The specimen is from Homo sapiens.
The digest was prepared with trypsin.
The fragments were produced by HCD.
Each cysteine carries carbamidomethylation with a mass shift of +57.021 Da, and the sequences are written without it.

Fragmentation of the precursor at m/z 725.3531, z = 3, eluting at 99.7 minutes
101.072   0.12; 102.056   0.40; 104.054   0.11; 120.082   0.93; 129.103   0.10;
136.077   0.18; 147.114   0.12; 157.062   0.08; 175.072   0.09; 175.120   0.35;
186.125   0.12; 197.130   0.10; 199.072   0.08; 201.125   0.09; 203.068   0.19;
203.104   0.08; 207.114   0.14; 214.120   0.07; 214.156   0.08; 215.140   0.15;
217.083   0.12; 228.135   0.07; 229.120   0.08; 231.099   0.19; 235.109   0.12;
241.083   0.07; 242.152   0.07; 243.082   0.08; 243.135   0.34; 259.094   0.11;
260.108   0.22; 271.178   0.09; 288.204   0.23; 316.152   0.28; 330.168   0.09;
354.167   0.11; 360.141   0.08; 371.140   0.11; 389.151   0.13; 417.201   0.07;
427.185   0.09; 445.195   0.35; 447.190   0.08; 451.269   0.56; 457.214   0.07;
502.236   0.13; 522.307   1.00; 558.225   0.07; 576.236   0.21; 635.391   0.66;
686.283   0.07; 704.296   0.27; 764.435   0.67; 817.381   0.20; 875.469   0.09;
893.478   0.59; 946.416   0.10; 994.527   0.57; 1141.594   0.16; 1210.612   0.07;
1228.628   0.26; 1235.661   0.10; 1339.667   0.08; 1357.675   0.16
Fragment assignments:
101.072	Q immonium
102.056	E immonium
104.054	M immonium
120.082	F immonium
136.077	Y immonium
175.072	a2
175.120	y1
199.072	internal ES-H2O
201.125	internal DL-CO
203.068	b2
203.104	internal TE-CO
207.114	internal SF-CO
214.156	internal QI-CO
215.140	internal LE-CO
217.083	internal ES
229.120	internal DL
231.099	internal TE
235.109	internal SF
241.083	internal EE-H2O
242.152	internal QI
243.135	internal LE
259.094	internal EE
260.108	internal MQ
271.178	y2-NH3
288.204	y2
316.152	b3
330.168	internal IES
360.141	internal TEE
371.140	internal EMQ-H2O
389.151	internal EMQ
417.201	a4
427.185	b4-H2O
445.195	b4
451.269	y3
502.236	internal LEMQ
522.307	y4
558.225	b5-H2O
576.236	b5
635.391	y5
686.283	b6-H2O
704.296	b6
764.435	y6
817.381	b7
875.469	y7-H2O
893.478	y7
946.416	b8
994.527	y8
1141.594	y9
1210.612	y10-H2O
1228.628	y10
1339.667	y11-H2O
1357.675	y11
Candidate: SDLEMQIESFTEELAYLR (prob. 0.99)
Mods: none
Elemental formula: C95H148N22O34S
Calculated monoisotopic mass: 2173.0249 Da
Explained intensity: 91%
Cleavages seen: 16 of 17
From protein: Keratin, type I cytoskeletal 24 (KRT24, Q2M2I5)
Location: 263-280
Observed mass: 2173.037 Da
Order taken from the database: S1-D2